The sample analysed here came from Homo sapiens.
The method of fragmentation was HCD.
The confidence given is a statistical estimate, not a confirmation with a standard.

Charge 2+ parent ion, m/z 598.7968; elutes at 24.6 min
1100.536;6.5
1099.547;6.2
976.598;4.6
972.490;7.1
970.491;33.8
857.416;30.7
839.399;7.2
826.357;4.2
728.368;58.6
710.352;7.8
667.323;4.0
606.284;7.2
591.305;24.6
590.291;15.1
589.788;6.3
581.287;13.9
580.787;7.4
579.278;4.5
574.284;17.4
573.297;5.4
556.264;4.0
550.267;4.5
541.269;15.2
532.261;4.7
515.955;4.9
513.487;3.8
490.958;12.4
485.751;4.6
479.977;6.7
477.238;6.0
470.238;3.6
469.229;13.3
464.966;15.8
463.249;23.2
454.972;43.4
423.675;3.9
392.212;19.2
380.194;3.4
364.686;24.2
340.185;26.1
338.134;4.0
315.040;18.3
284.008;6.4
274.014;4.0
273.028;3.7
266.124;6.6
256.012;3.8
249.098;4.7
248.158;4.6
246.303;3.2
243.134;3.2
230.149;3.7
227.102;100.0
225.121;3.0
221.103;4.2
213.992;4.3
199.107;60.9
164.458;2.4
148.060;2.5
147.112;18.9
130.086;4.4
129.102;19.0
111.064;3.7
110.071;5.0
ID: PELEHQASGTK
Certainty: high, 99%
Molecular formula: C50H81N15O19
Matched intensity: 73%
Measured neutral mass: 1195.579 Da
Residues whose order the peaks leave open: S8-G9
Fragment assignments:
mz,ion
147.112,y1
248.158,y2
392.212,y4
463.249,y5
591.305,y6
728.368,y7
364.686,y7++
857.416,y8
970.491,y9
485.751,y9++
1099.547,y10
550.267,y10++
227.102,b2
340.185,b3
469.229,b4
606.284,b5
129.102,y1-H2O
130.086,y1-NH3
230.149,y2-H2O
573.297,y6-H2O
574.284,y6-NH3
710.352,y7-H2O
839.399,y8-H2O
477.238,y9-NH3++
541.269,y10-H2O++
199.107,a2
589.788,prec-H2O++
590.291,prec-NH3++
225.121,internal-EL-H2O
243.134,internal-EL
266.124,internal-HQ
380.194,internal-LEH
110.071,H immonium